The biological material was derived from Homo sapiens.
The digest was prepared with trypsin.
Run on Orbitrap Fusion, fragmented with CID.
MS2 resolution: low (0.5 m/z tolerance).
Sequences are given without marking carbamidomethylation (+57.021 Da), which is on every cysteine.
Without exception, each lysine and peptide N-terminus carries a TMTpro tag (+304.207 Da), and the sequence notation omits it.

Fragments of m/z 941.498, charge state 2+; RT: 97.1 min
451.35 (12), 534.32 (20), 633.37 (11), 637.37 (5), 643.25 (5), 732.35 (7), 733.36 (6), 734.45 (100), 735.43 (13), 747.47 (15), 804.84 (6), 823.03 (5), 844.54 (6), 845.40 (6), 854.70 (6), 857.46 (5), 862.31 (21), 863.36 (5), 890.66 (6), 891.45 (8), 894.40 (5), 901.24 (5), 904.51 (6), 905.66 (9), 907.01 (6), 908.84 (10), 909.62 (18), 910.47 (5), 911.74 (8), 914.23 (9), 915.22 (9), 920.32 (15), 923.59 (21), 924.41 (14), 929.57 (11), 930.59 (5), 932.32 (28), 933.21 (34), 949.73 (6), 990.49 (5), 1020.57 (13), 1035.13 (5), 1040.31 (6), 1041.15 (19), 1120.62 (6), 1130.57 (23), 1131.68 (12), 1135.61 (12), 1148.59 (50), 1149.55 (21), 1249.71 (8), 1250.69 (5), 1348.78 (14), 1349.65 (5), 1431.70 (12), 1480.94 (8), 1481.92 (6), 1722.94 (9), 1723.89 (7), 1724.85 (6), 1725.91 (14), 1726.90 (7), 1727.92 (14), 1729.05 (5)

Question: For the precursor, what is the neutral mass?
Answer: Result 1880.981 Da; calc: (m/z − 1.00728) × 2.

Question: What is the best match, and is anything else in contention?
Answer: NDVNWSQPGEK, confident

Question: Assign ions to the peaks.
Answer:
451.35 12 y1
534.32 20 b2
633.37 11 b3
637.37 5 y3
643.25 5 ?
732.35 7 y10(2+)
733.36 6 ?
734.45 100 y4
735.43 13 y4+i
747.47 15 b4
804.84 6 ?
823.03 5 ?
844.54 6 y5-18
845.40 6 ?
854.70 6 ?
857.46 5 ?
862.31 21 ?
863.36 5 ?
890.66 6 ?
891.45 8 ?
894.40 5 ?
901.24 5 ?
904.51 6 ?
905.66 9 ?
907.01 6 ?
908.84 10 ?
909.62 18 ?
910.47 5 ?
911.74 8 ?
914.23 9 ?
915.22 9 ?
920.32 15 ?
923.59 21 ?
924.41 14 ?
929.57 11 ?
930.59 5 ?
932.32 28 p-18(2+)
933.21 34 ?
949.73 6 ?
990.49 5 ?
1020.57 13 b6
1035.13 5 ?
1040.31 6 ?
1041.15 19 ?
1120.62 6 a7
1130.57 23 b7-18
1131.68 12 b7-18+i
1135.61 12 y7
1148.59 50 b7
1149.55 21 b7+i
1249.71 8 y8
1250.69 5 y8+i
1348.78 14 y9
1349.65 5 y9+i
1431.70 12 b10
1480.94 8 ?
1481.92 6 ?
1722.94 9 ?
1723.89 7 ?
1724.85 6 ?
1725.91 14 ?
1726.90 7 ?
1727.92 14 ?
1729.05 5 ?